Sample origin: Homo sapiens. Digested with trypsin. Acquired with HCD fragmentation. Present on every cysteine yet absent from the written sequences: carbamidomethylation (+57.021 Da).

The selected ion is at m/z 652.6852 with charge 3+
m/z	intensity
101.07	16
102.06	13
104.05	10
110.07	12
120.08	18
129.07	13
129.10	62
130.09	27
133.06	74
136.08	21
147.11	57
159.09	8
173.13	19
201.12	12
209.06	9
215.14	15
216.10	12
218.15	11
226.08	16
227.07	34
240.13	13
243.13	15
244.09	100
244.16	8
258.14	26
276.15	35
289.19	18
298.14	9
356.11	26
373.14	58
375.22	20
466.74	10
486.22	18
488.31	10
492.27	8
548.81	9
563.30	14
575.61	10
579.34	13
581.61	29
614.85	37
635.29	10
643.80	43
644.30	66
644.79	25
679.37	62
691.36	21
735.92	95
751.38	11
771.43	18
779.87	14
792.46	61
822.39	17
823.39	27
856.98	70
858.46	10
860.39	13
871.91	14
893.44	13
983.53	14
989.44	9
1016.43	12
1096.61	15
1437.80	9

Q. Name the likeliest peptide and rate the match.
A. DQELLEAARTGNVALVEK
ID confidence: secure
Other contenders: nothing close

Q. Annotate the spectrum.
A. {"101.07": "immonium Q", "102.06": "immonium E", "129.10": "y1-H2O", "130.09": "y1-NH3", "147.11": "y1", "215.14": "EL-CO internal", "216.10": "a2", "226.08": "b2-H2O", "227.07": "b2-NH3", "243.13": "EL internal", "244.09": "b2", "258.14": "y2-H2O", "276.15": "y2", "356.11": "b3-NH3", "373.14": "b3", "375.22": "y3", "486.22": "b4", "488.31": "y4", "579.34": "y11++", "614.85": "y12++", "679.37": "y13++", "735.92": "y14++", "792.46": "y15++", "856.98": "y16++"}

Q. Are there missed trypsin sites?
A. 1, located after R9.

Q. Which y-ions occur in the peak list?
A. y1, y2, y3, y4, y11, y12, y13, y14, y15 and y16.

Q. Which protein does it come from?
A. Ankyrin repeat and sterile alpha motif domain-containing protein 1B (ANKS1B, Q7Z6G8), residues 4 to 21.